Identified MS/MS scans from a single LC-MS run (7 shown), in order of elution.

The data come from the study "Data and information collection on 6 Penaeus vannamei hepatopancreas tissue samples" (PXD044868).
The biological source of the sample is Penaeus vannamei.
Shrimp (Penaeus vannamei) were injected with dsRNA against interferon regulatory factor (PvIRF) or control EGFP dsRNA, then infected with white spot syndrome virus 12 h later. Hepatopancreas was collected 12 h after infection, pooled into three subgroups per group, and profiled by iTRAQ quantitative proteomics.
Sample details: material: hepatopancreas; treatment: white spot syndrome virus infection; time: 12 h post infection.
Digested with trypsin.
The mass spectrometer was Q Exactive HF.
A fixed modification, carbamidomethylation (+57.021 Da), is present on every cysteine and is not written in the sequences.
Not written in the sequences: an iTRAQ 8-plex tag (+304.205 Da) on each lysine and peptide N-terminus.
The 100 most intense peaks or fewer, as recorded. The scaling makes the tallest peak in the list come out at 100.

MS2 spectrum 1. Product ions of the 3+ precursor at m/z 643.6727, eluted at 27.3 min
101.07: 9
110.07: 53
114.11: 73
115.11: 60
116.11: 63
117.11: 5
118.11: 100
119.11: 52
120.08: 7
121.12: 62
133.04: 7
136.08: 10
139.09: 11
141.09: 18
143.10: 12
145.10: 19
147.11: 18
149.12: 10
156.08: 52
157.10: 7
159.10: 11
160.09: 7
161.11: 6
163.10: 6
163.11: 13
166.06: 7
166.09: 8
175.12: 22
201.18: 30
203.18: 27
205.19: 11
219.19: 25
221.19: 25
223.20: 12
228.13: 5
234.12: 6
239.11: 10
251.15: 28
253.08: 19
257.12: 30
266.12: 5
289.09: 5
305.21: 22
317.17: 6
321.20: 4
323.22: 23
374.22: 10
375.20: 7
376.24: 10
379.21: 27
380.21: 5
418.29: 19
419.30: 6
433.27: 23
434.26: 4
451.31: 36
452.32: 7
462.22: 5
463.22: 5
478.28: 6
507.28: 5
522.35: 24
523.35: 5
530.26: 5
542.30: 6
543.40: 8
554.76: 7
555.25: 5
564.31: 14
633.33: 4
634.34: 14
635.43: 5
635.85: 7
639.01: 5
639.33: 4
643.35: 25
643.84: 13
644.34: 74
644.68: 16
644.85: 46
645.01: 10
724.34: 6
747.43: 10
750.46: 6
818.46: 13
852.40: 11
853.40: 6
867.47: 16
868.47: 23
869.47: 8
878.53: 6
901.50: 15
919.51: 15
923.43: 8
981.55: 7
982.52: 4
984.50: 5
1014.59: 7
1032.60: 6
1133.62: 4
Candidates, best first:
1. QMCQAQGADLAK (90%)
Error: -5.5 ppm
Peaks accounted for:
451.31 y1
522.35 y2
635.43 y3
750.46 y4
878.53 y6
433.27 b1
564.31 b2
724.34 b3
852.40 b4
923.43 b5
101.07 Q immonium
133.04 C(cam) immonium
114.11 reporter ion
115.11 reporter ion
116.11 reporter ion
117.11 reporter ion
118.11 reporter ion
119.11 reporter ion
121.12 reporter ion
452.32 y1 isotope
853.40 b4 isotope

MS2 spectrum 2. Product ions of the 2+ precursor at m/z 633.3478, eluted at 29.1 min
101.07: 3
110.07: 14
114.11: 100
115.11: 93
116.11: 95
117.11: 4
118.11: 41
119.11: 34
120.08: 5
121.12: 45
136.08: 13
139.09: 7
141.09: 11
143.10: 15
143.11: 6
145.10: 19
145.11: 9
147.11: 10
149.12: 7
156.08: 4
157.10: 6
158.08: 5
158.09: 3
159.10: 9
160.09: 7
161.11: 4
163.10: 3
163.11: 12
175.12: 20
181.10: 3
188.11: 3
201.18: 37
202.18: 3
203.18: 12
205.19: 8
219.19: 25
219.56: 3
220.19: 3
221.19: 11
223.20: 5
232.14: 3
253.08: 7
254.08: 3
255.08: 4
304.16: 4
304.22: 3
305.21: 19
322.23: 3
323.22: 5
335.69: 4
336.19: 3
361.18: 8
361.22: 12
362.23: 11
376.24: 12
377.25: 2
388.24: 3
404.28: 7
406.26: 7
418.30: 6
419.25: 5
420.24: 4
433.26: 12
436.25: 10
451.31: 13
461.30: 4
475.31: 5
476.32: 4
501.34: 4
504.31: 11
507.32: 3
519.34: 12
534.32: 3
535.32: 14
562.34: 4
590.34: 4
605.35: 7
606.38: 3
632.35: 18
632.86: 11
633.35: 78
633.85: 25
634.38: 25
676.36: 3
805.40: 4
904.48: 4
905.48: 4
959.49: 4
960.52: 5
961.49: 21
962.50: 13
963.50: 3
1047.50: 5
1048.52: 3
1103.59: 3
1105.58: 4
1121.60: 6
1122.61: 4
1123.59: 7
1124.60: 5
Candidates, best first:
1. GVELSDSVR (90%)
Error: -9.4 ppm
Peaks accounted for:
175.12 y1
361.22 y3
676.36 y6
805.40 y7
904.48 y8
362.23 b1
461.30 b2
590.34 b3
905.48 b6
158.09 y1-NH3
562.34 a3
633.35 p++
114.11 reporter ion
115.11 reporter ion
116.11 reporter ion
117.11 reporter ion
118.11 reporter ion
119.11 reporter ion
121.12 reporter ion
633.85 p++ isotope

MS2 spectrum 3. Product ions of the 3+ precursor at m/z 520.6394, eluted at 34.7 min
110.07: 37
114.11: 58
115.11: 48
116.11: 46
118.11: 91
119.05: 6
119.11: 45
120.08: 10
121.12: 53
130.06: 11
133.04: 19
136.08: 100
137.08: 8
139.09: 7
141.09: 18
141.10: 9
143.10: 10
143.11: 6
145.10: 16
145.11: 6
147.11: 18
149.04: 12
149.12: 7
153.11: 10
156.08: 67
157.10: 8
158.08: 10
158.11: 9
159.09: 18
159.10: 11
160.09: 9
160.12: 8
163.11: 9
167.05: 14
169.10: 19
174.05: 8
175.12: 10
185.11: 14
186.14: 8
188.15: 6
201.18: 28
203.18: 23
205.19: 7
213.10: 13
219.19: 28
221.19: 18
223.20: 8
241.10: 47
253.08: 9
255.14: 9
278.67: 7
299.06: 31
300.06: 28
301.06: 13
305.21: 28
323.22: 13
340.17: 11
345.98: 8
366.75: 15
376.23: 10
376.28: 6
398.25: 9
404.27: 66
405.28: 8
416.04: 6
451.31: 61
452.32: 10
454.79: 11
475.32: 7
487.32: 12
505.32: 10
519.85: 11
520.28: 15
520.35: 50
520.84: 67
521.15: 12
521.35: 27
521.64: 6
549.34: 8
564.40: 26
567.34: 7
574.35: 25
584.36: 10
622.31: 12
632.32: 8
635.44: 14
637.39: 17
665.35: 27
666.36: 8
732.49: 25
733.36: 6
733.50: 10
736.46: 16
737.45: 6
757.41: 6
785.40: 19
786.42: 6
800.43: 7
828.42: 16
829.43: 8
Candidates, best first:
1. VTCYPALK (99%)
Error: -2.5 ppm
Peaks accounted for:
451.31 y1
564.40 y2
635.44 y3
732.49 y4
366.75 y4++
404.27 b1
505.32 b2
665.35 b3
828.42 b4
487.32 b2-H2O
376.28 a1
800.43 a4
133.04 C(cam) immonium
136.08 Y immonium
114.11 reporter ion
115.11 reporter ion
116.11 reporter ion
118.11 reporter ion
119.11 reporter ion
121.12 reporter ion
137.08 Y immonium isotope
405.28 b1 isotope
452.32 y1 isotope
666.36 b3 isotope
733.50 y4 isotope

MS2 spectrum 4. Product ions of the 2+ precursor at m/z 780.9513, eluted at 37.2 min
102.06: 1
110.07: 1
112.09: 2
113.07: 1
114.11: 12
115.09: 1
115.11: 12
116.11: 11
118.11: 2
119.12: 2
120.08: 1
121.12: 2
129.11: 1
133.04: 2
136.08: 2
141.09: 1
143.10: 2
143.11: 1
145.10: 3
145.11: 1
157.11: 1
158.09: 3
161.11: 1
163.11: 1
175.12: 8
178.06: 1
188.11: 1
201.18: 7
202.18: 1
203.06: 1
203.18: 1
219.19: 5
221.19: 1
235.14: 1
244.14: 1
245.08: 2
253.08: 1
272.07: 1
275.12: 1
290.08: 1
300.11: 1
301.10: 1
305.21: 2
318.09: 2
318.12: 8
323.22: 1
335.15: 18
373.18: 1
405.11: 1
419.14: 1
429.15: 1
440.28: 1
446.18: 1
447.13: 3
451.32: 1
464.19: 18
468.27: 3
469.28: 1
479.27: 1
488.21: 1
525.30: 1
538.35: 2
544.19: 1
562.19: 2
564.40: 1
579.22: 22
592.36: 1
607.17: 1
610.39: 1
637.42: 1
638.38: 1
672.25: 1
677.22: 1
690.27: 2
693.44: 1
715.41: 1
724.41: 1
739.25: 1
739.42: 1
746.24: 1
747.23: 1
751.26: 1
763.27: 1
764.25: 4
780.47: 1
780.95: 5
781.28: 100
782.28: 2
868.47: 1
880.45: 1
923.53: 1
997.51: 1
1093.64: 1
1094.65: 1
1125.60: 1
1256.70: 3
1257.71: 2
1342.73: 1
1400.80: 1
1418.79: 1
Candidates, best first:
1. YGLTEEKL (90%)
Error: -9.0 ppm
Peaks accounted for:
564.40 y2
693.44 y3
923.53 y5
1093.64 y7
468.27 b1
525.30 b2
638.38 b3
739.42 b4
868.47 b5
997.51 b6
715.41 b7++
440.28 a1
610.39 a3
780.95 p++
102.06 E immonium
136.08 Y immonium
305.21 tag ion
114.11 reporter ion
115.11 reporter ion
116.11 reporter ion
118.11 reporter ion
119.12 reporter ion
121.12 reporter ion
469.28 b1 isotope
1094.65 y7 isotope

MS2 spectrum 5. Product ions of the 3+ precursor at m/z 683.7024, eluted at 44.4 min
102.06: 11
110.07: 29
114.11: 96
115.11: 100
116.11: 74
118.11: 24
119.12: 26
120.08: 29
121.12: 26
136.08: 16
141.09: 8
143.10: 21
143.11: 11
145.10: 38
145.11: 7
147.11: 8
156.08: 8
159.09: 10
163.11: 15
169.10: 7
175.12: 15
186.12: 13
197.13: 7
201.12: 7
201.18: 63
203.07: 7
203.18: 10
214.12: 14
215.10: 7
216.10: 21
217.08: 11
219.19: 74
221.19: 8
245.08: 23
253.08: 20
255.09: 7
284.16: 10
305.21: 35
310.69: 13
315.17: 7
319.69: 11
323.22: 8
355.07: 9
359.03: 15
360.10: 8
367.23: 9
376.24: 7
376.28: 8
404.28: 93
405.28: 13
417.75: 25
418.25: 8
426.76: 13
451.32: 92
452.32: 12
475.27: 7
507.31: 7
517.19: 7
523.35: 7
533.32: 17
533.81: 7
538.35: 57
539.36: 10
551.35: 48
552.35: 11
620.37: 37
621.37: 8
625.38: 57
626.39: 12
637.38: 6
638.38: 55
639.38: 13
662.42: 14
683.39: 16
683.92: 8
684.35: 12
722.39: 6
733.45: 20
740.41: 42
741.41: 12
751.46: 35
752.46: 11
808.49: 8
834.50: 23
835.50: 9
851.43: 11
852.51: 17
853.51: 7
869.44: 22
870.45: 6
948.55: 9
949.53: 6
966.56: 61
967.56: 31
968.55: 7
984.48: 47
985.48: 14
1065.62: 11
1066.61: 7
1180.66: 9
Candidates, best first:
1. VFSLTNVDEDSSK (99%)
Error: -1.6 ppm
Peaks accounted for:
451.32 y1
538.35 y2
625.38 y3
740.41 y4
869.44 y5
984.48 y6
404.28 b1
551.35 b2
638.38 b3
751.46 b4
852.51 b5
966.56 b6
1065.62 b7
1180.66 b8
722.39 y4-H2O
851.43 y5-H2O
620.37 b3-H2O
733.45 b4-H2O
834.50 b5-H2O
948.55 b6-H2O
949.53 b6-NH3
376.28 a1
523.35 a2
186.12 internal-NV-CO
201.12 internal-SL
203.07 internal-DS
214.12 internal-NV
215.10 internal-VD
216.10 internal-TN
217.08 internal-DE-CO
245.08 internal-DE
315.17 internal-TNV
360.10 internal-DED
102.06 E immonium
305.21 tag ion
114.11 reporter ion
115.11 reporter ion
116.11 reporter ion
118.11 reporter ion
119.12 reporter ion
121.12 reporter ion
405.28 b1 isotope
452.32 y1 isotope
539.36 y2 isotope
552.35 b2 isotope
621.37 b3-H2O isotope
626.39 y3 isotope
639.38 b3 isotope
741.41 y4 isotope
752.46 b4 isotope
835.50 b5-H2O isotope
853.51 b5 isotope
870.45 y5 isotope
967.56 b6 isotope
985.48 y6 isotope

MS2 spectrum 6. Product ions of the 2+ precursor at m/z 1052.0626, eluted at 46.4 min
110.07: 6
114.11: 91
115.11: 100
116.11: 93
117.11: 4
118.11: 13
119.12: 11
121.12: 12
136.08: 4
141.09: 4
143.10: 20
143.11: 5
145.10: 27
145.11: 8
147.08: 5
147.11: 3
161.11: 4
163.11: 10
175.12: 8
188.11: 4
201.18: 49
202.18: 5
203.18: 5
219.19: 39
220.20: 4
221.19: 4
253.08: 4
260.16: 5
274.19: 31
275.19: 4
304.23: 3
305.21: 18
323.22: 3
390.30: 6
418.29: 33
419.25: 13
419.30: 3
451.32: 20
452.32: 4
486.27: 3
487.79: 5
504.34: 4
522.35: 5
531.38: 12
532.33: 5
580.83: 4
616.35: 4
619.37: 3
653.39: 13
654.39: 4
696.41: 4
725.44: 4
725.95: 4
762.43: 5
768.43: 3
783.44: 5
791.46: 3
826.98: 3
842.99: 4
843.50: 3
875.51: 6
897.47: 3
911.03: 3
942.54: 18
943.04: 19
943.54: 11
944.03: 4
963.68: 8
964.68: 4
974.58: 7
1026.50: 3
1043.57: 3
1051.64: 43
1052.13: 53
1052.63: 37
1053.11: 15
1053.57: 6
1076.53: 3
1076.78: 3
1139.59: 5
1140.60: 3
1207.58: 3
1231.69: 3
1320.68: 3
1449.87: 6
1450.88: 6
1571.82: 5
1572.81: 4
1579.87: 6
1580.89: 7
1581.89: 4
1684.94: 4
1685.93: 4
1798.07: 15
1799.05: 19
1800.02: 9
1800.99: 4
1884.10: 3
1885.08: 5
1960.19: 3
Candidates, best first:
1. NLSAEEQMISPLPDVR (90%)
Error: +5.8 ppm
Peaks accounted for:
175.12 y1
274.19 y2
486.27 y4
696.41 y6
783.44 y7
619.37 b3
1076.53 b7
1207.58 b8
1320.68 b9
504.34 a2
114.11 reporter ion
115.11 reporter ion
116.11 reporter ion
117.11 reporter ion
118.11 reporter ion
119.12 reporter ion
121.12 reporter ion
275.19 y2 isotope

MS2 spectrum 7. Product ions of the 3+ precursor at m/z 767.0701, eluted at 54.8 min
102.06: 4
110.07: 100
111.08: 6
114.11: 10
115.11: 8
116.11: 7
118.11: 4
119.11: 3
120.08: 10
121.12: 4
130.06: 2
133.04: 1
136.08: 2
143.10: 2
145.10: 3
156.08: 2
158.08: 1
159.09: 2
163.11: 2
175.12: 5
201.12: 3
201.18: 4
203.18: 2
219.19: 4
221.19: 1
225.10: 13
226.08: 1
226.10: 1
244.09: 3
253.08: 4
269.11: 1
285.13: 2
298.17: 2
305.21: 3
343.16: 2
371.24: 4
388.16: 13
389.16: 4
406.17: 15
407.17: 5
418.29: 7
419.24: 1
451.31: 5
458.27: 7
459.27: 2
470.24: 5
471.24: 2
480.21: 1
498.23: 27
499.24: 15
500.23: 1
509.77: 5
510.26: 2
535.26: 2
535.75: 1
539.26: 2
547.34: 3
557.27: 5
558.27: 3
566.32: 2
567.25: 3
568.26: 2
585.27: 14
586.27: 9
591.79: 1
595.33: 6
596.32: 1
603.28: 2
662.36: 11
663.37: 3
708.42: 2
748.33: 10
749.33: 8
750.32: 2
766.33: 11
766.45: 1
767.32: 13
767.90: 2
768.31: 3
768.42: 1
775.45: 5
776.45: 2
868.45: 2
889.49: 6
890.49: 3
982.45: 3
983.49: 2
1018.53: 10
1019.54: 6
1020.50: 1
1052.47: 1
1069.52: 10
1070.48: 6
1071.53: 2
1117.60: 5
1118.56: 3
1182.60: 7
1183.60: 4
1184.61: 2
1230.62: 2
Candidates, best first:
1. LEDINEVISNCLHSPVR (99%)
Error: -2.6 ppm
Peaks accounted for:
175.12 y1
371.24 y3
458.27 y4
595.33 y5
298.17 y5++
708.42 y6
868.45 y7
1069.52 y9
535.26 y9++
1182.60 y10
418.29 b1
547.34 b2
662.36 b3
775.45 b4
889.49 b5
1018.53 b6
1117.60 b7
201.12 internal-IS
225.10 internal-HS
226.08 internal-NE-H2O
244.09 internal-NE
343.16 internal-DIN
102.06 E immonium
110.07 H immonium
133.04 C(cam) immonium
114.11 reporter ion
115.11 reporter ion
116.11 reporter ion
118.11 reporter ion
119.11 reporter ion
121.12 reporter ion
111.08 H immonium isotope
226.10 internal-HS isotope
459.27 y4 isotope
663.37 b3 isotope
776.45 b4 isotope
890.49 b5 isotope
1019.54 b6 isotope
1183.60 y10 isotope
1184.61 y10 2nd isotope